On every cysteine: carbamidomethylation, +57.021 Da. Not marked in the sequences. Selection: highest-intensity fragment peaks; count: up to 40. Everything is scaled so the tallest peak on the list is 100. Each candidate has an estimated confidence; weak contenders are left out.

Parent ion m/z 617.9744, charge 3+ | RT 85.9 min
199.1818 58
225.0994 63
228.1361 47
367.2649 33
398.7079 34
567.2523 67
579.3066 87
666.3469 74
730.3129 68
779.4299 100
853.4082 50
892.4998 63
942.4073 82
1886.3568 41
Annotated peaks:
b2 225.0994
internal NL 228.1361
b5 567.2523
y5 579.3066
y6 666.3469
b6 730.3129
y7 779.4299
b15++ 853.4082
y8 892.4998
b8-H2O 942.4073
Best match: SHNLDYETLLSPATYK
Confidence: near certain
Other possibilities: n/a
Mods: none
Elemental formula: C83H126N20O28
Calculated mass: 1850.9050 Da
Precursor mass error: -2.0 ppm
Matched intensity: 81%
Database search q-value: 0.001
Protein's organism: Ramazzottius varieornatus
Stretches of unproven order: S1-H2, N3-D5, E7-T8, P12-Y15

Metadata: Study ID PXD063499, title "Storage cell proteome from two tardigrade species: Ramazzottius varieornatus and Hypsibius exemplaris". The study covers Ramazzottius varieornatus and Hypsibius exemplaris. Sample details: material: storage cells; treatment: starved 48 h. Digestion protease: trypsin. Instrument: Orbitrap Exploris 480 (fragmentation by HCD).